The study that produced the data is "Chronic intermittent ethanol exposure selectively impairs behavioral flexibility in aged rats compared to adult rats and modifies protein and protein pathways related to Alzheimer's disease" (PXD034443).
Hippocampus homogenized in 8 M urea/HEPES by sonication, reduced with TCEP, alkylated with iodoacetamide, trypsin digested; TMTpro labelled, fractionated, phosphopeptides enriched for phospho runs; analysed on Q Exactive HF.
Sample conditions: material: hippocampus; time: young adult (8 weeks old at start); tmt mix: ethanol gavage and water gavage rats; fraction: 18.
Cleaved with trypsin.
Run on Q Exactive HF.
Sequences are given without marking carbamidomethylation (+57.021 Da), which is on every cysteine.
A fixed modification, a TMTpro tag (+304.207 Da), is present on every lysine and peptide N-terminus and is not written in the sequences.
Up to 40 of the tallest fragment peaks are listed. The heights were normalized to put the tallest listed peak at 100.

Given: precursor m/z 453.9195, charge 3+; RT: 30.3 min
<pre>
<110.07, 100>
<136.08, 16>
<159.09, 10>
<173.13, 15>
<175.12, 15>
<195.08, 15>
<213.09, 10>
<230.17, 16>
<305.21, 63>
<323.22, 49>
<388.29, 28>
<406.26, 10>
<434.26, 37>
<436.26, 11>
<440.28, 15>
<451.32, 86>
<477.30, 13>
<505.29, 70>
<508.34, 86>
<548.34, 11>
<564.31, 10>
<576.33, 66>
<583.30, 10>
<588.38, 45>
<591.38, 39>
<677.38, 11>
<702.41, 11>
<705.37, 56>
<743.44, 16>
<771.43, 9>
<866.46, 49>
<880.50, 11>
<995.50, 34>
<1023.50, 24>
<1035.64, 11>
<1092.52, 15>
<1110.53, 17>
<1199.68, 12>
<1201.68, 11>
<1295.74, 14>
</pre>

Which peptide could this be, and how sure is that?
EAAEM[Oxidation]GK
P(correct): 0.99

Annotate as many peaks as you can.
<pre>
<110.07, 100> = unknown
<136.08, 16> = unknown
<159.09, 10> = unknown
<173.13, 15> = unknown
<175.12, 15> = unknown
<195.08, 15> = unknown
<213.09, 10> = unknown
<230.17, 16> = unknown
<305.21, 63> = whole tag
<323.22, 49> = unknown
<388.29, 28> = unknown
<406.26, 10> = a1
<434.26, 37> = b1
<436.26, 11> = unknown
<440.28, 15> = unknown
<451.32, 86> = y1
<477.30, 13> = a2
<505.29, 70> = b2
<508.34, 86> = y2
<548.34, 11> = a3
<564.31, 10> = unknown
<576.33, 66> = b3
<583.30, 10> = unknown
<588.38, 45> = unknown
<591.38, 39> = y3-CH4SO
<677.38, 11> = a4
<702.41, 11> = unknown
<705.37, 56> = b4
<743.44, 16> = unknown
<771.43, 9> = unknown
<866.46, 49> = unknown
<880.50, 11> = unknown
<995.50, 34> = unknown
<1023.50, 24> = unknown
<1035.64, 11> = unknown
<1092.52, 15> = unknown
<1110.53, 17> = unknown
<1199.68, 12> = unknown
<1201.68, 11> = unknown
<1295.74, 14> = unknown
</pre>

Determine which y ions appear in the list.
y1 and y2.

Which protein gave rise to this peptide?
Elongation factor 1-alpha 1 (Eef1a1, P62630), residues 45 to 51; the same sequence is also encoded elsewhere (other genes: 3).

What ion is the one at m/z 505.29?
The ion at m/z 505.29 is b2, corresponding to the first 2 residues (EA), charge 1+.

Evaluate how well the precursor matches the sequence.
From the calculated m/z, 453.9193, an error of +0.4 ppm follows.